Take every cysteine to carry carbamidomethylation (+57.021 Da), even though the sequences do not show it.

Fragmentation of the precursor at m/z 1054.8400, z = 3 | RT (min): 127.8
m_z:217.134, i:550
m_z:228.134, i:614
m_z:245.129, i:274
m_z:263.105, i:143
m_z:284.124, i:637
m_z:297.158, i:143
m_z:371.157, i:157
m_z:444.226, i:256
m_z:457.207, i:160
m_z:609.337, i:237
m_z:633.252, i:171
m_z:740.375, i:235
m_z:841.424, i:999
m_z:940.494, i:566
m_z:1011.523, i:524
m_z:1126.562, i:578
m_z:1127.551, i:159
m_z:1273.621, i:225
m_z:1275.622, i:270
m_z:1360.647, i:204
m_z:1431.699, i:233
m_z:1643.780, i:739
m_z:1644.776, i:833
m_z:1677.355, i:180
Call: NLSFVQADATDLPFPDASFDAVTMSYALR, probability 90%
Modifications: none | Chemical formula: C142H212N34O46S | Mass error: -1.1 ppm | Matched intensity: 96% | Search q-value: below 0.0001
Interpreted peaks: 609.34 is y(5), 740.38 is y(6), 841.42 is y(7), 940.49 is y(8), 1011.52 is y(9), 1126.56 is y(10), 1273.62 is y(11), 1360.65 is y(12), 1431.70 is y(13), 1643.78 is y(15), 228.13 is b(2), 1275.62 is b(12), 297.16 is b(3)-H2O, 444.23 is b(4)-H2O, 217.13 is PF-CO internal, 245.13 is PF internal, 263.11 is FD internal, 284.12 is PDA internal, 371.16 is PDAS internal, 457.21 is PFPD internal, 633.25 is PDASFD internal, 1644.78 is y(15) iso1

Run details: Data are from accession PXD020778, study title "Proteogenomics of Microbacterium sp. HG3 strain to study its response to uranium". Organism: Microbacterium sp. Recorded for this sample: strain: HG3. Proteins were subjected to digestion with trypsin. Spectra from Q Exactive HF.